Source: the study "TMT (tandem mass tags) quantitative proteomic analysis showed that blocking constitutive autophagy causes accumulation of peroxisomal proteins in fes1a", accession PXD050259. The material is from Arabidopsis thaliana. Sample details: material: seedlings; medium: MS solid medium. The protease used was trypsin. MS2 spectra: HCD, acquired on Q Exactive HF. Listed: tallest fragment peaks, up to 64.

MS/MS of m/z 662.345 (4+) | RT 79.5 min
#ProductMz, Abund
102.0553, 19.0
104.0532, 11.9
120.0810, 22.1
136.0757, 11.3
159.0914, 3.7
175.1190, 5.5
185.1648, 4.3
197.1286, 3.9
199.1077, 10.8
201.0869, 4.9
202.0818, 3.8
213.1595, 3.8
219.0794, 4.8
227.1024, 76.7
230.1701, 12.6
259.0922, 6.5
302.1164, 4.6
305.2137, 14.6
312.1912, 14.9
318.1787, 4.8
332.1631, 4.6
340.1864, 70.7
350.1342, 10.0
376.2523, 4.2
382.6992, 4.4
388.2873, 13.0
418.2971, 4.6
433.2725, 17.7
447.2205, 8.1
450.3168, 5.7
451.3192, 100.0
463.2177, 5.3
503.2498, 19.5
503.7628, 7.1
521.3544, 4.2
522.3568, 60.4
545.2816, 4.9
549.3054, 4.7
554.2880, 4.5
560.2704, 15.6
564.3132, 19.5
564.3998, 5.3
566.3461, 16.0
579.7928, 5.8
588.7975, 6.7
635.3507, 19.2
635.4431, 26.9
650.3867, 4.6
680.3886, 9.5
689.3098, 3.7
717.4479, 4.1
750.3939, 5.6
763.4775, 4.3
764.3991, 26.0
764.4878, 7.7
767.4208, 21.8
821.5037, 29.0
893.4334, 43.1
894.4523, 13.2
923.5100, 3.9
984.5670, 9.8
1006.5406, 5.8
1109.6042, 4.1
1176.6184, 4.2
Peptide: [+304.2071]-QMAEEITSMLVADGVSNDK[+304.2071]
Match confidence: very high
Could also be: nothing close
Chemical formula: C99[13C]14H190N24[15N]4O39S2
Monoisotopic mass: 2645.3537 Da
Matched intensity: 37%
Cleavages seen: 10 of 18
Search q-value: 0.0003
Protein: F9L1.8 protein (FNRL, Q9XI55)
Position in protein: 272-290
Taxon: Arabidopsis thaliana
Order taken from the database: I6-D13, G14-V15
Identified fragments: 102.0553 is immonium E | 104.0532 is immonium M | 305.2137 is cleaved tag | 332.1631 is int(SML) | 433.2725 is b1 | 451.3192 is y1 | 503.7628 is y16++++ | 564.3132 is b2 | 566.3461 is y2 | 635.3507 is b3 | 680.3886 is y3 | 750.3939 is y4-NH3 | 764.3991 is b4 | 767.4208 is y4 | 893.4334 is b5 | 923.5100 is y6